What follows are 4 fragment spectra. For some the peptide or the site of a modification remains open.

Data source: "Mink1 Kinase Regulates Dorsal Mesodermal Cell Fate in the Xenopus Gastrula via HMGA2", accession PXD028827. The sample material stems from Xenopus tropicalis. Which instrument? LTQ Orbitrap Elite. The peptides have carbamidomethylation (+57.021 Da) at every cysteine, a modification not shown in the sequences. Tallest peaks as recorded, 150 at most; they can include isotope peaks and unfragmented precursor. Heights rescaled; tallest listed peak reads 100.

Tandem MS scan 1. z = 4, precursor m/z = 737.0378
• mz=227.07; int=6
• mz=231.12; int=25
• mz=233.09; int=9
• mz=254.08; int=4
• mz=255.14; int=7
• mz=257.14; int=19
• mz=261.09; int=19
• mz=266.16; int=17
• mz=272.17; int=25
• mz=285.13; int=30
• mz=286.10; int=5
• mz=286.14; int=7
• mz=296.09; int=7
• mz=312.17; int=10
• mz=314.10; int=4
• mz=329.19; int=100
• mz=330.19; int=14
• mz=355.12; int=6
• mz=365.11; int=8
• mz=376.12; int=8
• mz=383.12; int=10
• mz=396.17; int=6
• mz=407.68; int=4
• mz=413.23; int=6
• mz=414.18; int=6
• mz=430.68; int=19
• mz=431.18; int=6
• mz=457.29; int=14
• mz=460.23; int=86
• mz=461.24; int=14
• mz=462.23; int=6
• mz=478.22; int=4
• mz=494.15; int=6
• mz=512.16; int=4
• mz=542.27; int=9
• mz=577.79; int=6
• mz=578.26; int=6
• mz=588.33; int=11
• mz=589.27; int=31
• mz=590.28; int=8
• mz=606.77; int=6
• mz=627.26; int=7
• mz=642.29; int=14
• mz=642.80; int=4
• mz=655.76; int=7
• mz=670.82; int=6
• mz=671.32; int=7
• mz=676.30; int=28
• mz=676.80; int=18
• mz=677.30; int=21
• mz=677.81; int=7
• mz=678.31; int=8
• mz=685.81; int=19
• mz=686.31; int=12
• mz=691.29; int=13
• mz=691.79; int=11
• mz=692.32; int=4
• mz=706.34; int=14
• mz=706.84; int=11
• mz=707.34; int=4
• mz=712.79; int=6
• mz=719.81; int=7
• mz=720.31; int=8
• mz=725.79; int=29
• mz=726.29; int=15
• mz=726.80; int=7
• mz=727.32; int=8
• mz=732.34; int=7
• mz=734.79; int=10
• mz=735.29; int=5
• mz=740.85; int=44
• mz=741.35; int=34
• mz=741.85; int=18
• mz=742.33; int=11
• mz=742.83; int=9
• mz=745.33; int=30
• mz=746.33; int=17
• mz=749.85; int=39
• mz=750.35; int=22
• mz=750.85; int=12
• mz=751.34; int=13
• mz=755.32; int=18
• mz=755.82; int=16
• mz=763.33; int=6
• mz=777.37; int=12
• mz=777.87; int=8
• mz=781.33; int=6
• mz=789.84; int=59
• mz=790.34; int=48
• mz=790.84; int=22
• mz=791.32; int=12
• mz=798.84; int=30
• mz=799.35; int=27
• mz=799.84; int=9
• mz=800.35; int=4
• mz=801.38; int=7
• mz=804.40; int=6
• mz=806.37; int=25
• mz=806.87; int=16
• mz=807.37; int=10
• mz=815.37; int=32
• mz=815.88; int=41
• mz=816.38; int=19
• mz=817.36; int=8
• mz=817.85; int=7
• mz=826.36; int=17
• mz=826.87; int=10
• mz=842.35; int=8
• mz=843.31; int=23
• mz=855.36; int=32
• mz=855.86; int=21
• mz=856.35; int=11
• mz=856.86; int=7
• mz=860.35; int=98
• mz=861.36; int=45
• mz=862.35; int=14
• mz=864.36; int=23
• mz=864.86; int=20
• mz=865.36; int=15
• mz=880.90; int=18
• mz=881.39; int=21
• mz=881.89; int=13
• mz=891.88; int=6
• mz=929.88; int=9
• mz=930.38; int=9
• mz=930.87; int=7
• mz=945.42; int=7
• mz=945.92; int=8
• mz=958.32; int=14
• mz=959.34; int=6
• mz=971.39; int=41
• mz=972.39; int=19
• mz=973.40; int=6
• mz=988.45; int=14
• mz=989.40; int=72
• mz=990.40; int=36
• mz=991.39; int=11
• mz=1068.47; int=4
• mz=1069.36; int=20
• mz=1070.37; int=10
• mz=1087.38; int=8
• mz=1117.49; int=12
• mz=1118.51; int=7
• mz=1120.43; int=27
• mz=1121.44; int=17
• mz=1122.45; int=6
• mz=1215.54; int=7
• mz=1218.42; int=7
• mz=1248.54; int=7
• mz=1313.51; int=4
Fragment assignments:
233.09,internal ME-28
255.14,y(2)-17
257.14,internal HF-28
261.09,internal ME
266.16,b(2)
272.17,y(2)
285.13,internal HF
286.14,internal HF 13C
312.17,y(3)-17
329.19,y(3)
330.19,y(3) 13C
376.12,internal MED
396.17,internal HFE-18
413.23,b(3)
414.18,internal HFE
430.68,y(8)-98(2+)
431.18,y(8)-98(2+) 13C
460.23,y(4)
461.24,y(4) 13C
462.23,y(4) 13C2
542.27,b(4)
577.79,b(11)-98(2+)
589.27,y(5)
590.28,y(5) 13C
670.82,b(13)-98(2+)
671.32,b(13)-98(2+) 13C
676.30,y(6)
677.30,y(6) 13C
678.31,y(6) 13C2
691.29,b(12)(2+)
691.79,b(12)(2+) 13C
706.34,b(14)-98(2+)
706.84,b(14)-98(2+) 13C
707.34,b(14)-98(2+) 13C2
719.81,b(13)(2+)
720.31,b(13)(2+) 13C
745.33,y(7)-98
746.33,y(7)-98 13C
749.85,b(15)-98(2+)
750.35,b(15)-98(2+) 13C
750.85,b(15)-98(2+) 13C2
751.34,b(15)-98(2+) 13C3
755.32,b(14)(2+)
755.82,b(14)(2+) 13C
789.84,b(15)-18(2+)
790.34,b(15)-18(2+) 13C
790.84,b(15)-18(2+) 13C2
798.84,b(15)(2+)
799.35,b(15)(2+) 13C
799.84,b(15)(2+) 13C2
800.35,b(15)(2+) 13C3
815.37,b(16)-98(2+)
815.88,b(16)-98(2+) 13C
816.38,b(16)-98(2+) 13C2
843.31,y(7)
855.36,b(16)-18(2+)
855.86,b(16)-18(2+) 13C
856.35,b(16)-18(2+) 13C2
856.86,b(16)-18(2+) 13C3
860.35,y(8)-98
861.36,y(8)-98 13C
862.35,y(8)-98 13C2
864.36,b(16)(2+)
864.86,b(16)(2+) 13C
865.36,b(16)(2+) 13C2
880.90,b(17)-98(2+)
881.39,b(17)-98(2+) 13C
881.89,b(17)-98(2+) 13C2
929.88,b(17)(2+)
930.38,b(17)(2+) 13C
930.87,b(17)(2+) 13C2
945.42,b(18)-98(2+)
945.92,b(18)-98(2+) 13C
958.32,y(8)
989.40,y(9)-98
990.40,y(9)-98 13C
991.39,y(9)-98 13C2
1069.36,y(9)-18
1070.37,y(9)-18 13C
1087.38,y(9)
1120.43,y(10)-98
1121.44,y(10)-98 13C
1122.45,y(10)-98 13C2
1218.42,y(10)
Call: KHFESTGRAS[Phospho]AEGASMMEDS[Phospho]SEMGPR
ID confidence: uncertain
Alternatives: KHFES[Phospho]TGRASAEGASMMEDS[Phospho]SEMGPR (outside chance); KHFEST[Phospho]GRASAEGASMMEDS[Phospho]SEMGPR (outside chance)
The fragments leave the site open.

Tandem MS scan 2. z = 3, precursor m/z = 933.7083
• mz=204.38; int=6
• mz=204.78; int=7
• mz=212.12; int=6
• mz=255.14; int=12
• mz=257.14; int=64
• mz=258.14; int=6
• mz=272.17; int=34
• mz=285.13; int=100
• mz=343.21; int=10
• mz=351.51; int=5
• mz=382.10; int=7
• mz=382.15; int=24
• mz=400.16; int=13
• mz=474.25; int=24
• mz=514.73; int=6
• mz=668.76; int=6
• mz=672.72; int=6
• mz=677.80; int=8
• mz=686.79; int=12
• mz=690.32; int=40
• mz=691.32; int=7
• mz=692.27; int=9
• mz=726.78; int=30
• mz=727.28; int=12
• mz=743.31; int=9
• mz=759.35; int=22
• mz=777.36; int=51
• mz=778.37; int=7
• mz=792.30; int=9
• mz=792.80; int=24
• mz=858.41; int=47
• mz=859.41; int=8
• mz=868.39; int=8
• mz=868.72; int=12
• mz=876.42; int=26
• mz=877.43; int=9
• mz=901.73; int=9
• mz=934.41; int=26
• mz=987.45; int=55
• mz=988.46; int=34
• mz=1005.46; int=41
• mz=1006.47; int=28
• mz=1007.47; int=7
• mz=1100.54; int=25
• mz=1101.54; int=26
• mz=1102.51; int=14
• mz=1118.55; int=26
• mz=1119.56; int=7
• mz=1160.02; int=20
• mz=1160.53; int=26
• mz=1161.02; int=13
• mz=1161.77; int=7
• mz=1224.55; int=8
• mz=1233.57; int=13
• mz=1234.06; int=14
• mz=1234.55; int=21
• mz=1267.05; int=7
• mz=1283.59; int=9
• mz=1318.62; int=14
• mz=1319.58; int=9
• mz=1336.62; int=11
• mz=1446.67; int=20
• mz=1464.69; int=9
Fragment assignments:
255.14,y(2)-17
257.14,a(2)
258.14,a(2) 13C
272.17,y(2)
285.13,b(2)
343.21,y(3)
382.15,b(3)-18
400.16,b(3)
474.25,y(4)
514.73,b(10)-98(2+)
690.32,y(6)
691.32,y(6) 13C
692.27,b(13)(2+)
726.78,b(14)-98(2+)
727.28,b(14)-98(2+) 13C
759.35,y(7)-18
777.36,y(7)
778.37,y(7) 13C
792.30,b(15)-98(2+)
858.41,y(8)-18
859.41,y(8)-18 13C
876.42,y(8)
877.43,y(8) 13C
987.45,y(9)-18
988.46,y(9)-18 13C
1005.46,y(9)
1006.47,y(9) 13C
1007.47,y(9) 13C2
1100.54,y(10)-18
1101.54,y(10)-18 13C
1118.55,y(10)
1119.56,y(10) 13C
1318.62,y(12)-98
1446.67,y(14)-98
Call: HFDS[Phospho]TGRSSAEGAS[Phospho]MIEVSSEMAPR
ID confidence: outside chance
Alternatives: HFDSTGRS[Phospho]SAEGAS[Phospho]MIEVSSEMAPR (outside chance); HFDSTGRSS[Phospho]AEGAS[Phospho]MIEVSSEMAPR (outside chance); HFDST[Phospho]GRSSAEGAS[Phospho]MIEVSSEMAPR (outside chance)
The fragments leave the site open.

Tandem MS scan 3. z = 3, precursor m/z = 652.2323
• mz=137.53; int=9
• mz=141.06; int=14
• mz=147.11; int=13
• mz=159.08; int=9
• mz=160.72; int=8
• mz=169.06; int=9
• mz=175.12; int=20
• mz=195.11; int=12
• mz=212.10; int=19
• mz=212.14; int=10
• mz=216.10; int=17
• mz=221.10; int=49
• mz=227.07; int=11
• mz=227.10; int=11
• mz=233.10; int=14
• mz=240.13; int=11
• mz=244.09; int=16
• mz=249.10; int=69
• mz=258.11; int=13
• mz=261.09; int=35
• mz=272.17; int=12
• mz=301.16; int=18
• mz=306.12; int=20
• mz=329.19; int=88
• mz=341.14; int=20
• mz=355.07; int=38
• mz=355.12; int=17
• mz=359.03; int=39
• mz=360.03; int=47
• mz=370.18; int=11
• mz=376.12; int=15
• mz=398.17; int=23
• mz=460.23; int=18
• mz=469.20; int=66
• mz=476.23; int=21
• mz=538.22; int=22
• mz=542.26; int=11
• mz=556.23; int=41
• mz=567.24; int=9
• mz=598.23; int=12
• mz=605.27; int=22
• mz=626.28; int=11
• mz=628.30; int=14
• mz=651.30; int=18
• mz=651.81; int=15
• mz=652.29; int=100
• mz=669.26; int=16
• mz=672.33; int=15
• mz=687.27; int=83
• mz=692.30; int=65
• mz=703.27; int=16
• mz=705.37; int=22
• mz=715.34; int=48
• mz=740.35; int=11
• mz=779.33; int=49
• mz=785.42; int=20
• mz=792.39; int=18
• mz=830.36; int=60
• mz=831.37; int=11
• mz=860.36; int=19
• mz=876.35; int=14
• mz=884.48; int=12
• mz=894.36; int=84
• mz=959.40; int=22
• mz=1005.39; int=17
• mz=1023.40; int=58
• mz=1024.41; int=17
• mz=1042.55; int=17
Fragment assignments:
141.06,b(2)-98
159.08,internal AS
175.12,y(1)
212.10,b(3)-98
216.10,internal GAS
258.11,internal AEG
272.17,y(2)
329.19,y(3)
341.14,b(4)-98
398.17,b(5)-98
469.20,b(6)-98
476.23,y(4)
556.23,b(7)-98
605.27,y(5)
628.30,y(6)-64
687.27,b(8)-98
692.30,y(6)
715.34,y(7)-64
779.33,y(7)
830.36,y(8)-64
831.37,y(8)-64 13C
876.35,y(8)-18
894.36,y(8)
959.40,y(9)-64
1005.39,y(9)-18
1023.40,y(9)
1024.41,y(9) 13C
Call: AS[Phospho]AEGASMM[Oxidation]EDSSEM[Oxidation]GPR
ID confidence: uncertain
Alternatives: AS[Phospho]AEGASM[Oxidation]MEDSSEM[Oxidation]GPR (uncertain); ASAEGAS[Phospho]MM[Oxidation]EDSSEM[Oxidation]GPR (outside chance)
The fragments leave the site open.

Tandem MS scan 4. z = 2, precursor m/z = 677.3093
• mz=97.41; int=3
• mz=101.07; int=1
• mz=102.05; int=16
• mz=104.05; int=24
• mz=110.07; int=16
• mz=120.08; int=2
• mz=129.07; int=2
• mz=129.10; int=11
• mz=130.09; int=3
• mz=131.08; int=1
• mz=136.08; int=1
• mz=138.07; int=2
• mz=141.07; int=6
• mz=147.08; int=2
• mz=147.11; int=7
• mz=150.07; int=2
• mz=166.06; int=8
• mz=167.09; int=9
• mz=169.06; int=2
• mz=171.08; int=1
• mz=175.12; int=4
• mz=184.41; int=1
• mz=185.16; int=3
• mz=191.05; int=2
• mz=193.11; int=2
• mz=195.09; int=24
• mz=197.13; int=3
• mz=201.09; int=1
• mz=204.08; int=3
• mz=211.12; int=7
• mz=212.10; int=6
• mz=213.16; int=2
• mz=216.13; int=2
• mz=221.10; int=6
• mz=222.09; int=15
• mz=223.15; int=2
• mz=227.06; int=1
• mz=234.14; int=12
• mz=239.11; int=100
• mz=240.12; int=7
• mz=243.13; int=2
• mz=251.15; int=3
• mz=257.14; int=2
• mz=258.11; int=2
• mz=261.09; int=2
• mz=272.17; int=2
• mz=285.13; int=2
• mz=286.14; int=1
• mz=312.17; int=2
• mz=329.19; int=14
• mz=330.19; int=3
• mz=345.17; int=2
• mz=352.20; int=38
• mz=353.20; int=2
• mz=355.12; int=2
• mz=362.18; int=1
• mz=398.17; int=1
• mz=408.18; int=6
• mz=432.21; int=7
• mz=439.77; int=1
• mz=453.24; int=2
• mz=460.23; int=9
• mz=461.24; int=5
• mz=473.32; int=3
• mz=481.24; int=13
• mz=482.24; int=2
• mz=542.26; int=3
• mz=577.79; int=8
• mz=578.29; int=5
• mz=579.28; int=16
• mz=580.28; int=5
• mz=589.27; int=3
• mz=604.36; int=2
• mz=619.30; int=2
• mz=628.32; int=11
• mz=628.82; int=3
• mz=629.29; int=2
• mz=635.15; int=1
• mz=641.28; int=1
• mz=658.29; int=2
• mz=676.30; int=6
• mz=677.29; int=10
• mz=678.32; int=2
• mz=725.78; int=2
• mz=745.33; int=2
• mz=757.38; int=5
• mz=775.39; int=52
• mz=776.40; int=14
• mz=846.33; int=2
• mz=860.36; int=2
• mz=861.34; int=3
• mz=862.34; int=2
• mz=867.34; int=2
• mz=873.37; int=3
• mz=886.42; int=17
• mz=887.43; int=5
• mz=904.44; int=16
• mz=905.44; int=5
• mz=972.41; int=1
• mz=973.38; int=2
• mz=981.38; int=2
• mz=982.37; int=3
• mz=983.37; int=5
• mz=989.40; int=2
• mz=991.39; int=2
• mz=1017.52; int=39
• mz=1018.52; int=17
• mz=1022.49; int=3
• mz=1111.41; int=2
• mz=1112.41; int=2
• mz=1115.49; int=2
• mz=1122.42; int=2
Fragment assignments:
102.05,imm(E)
110.07,imm(H)
120.08,imm(F)
129.10,y(1)-18
130.09,y(1)-17
147.11,y(1)
197.13,internal PV
211.12,a(2)
216.13,y(2)-18
221.10,b(2)-18
223.15,internal HI-28
234.14,y(2)
239.11,b(2)
240.12,b(2) 13C
243.13,internal IE
251.15,internal HI
345.17,y(3)-18
352.20,b(3)
353.20,b(3) 13C
432.21,y(4)-98
453.24,a(4)
481.24,b(4)
482.24,b(4) 13C
577.79,y(10)-98(2+)
578.29,y(10)-98(2+) 13C
579.28,y(5)-98
580.28,y(5)-98 13C
628.32,parent-98(2+)
628.82,parent-98(2+) 13C
775.39,y(7)-98
776.40,y(7)-98 13C
873.37,y(7)
904.44,y(8)-98
905.44,y(8)-98 13C
1017.52,y(9)-98
1018.52,y(9)-98 13C
1022.49,b(9)-98
1115.49,y(9)
Call: THIEPVFS[Phospho]ESK
ID confidence: secure
Alternatives: none close
Molecular formula: C57H89N14O22P; Backbone bonds with an ion: 5 of 10; Order not fixed by the main ion series: T1-H2, P5-E9